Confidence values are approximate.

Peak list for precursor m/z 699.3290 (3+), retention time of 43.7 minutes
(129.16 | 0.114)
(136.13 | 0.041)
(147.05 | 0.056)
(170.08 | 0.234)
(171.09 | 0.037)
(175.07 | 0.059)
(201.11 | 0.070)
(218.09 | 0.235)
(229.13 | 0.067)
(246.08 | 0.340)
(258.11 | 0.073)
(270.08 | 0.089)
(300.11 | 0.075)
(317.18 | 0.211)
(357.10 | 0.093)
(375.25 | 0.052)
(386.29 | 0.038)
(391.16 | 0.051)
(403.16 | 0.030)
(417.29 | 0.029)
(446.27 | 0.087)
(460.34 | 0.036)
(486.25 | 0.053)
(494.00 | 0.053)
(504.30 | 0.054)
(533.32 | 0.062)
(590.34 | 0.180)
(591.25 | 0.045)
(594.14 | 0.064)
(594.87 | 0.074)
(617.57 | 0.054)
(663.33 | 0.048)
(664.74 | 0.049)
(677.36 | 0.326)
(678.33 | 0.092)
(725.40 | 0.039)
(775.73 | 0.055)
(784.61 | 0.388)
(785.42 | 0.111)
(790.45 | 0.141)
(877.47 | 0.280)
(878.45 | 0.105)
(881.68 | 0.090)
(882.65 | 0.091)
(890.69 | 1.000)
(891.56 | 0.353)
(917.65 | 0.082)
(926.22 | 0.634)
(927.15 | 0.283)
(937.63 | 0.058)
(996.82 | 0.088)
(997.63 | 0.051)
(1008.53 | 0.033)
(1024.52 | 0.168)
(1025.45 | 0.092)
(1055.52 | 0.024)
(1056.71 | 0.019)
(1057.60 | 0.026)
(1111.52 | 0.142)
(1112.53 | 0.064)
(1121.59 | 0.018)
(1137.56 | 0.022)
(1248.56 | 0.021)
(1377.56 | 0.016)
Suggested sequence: NMAPDLRQDFNMMEQKK [0.90]; ESVNSEECIITGATAEESVK [0.05]
More than one peptide fits the precursor and some of the fragments.
Modifications: none
Formula: C87H142N26O28S3
Error: +0.1 ppm
Cleavages seen: 8 of 16
Observed mass: 2094.965 Da
Residues whose order the peaks leave open: N1-M2, P4-D5, L6-D9, N11-M12, M13-E14, Q15-K16
Explained peaks, assuming the first: 129.16 = y1-H2O+, 147.05 = y1+, 218.09 = a2+, 229.13 = b2-NH3+, 246.08 = b2+, 300.11 = b3-NH3+, 317.18 = b3+, 403.16 = y3+, 594.14 = y14+++, 594.87 = b10++, 663.33 = y5+, 784.61 = y12++, 881.68 = y14-H2O++, 890.69 = y14++, 926.22 = y15++, 1024.52 = b9-NH3+, 1025.45 = b9-NH3+ isotope, 1055.52 = y8+, 1056.71 = y8+ isotope

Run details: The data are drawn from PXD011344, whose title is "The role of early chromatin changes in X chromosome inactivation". The sample was prepared from Mus musculus. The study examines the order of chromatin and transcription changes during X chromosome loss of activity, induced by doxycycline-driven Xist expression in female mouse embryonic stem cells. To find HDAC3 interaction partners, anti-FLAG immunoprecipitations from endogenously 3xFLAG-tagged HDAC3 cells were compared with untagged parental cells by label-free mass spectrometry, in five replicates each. Sample conditions: strain: TX1072 female embryonic stem cell line or derived clone; material: embryonic stem cell nuclear extract; extract: anti-FLAG immunoprecipitation, on-bead digest. Proteins were digested with trypsin. Note that the data were acquired on Orbitrap Fusion with HCD fragmentation. Fragment tolerance: 0.5 m/z.